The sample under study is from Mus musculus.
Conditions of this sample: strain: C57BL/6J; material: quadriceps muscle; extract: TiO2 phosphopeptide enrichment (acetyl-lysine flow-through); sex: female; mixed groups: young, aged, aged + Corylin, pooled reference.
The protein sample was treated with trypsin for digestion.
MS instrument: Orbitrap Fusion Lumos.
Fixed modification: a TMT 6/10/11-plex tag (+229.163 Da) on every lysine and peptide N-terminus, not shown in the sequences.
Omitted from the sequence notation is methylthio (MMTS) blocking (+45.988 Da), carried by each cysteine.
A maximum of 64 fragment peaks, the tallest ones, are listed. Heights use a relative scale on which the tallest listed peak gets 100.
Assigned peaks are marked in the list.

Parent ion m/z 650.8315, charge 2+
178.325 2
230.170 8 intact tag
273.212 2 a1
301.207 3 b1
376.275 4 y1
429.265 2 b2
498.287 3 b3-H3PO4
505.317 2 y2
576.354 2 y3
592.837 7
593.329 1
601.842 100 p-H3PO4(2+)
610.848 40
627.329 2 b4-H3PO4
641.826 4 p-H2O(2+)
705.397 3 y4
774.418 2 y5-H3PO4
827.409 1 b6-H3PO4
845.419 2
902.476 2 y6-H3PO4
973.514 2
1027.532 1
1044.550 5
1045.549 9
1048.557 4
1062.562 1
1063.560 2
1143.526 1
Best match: AQS(+79.97)EAEK
Estimated confidence: secure
Could also be: none close
Formula: C46[13C]8H92N11[15N]2O21P
Calculated monoisotopic mass: 1299.6477 Da
Precursor error: +0.5 ppm
Share of listed intensity explained: 65%
Bond coverage: 6 of 6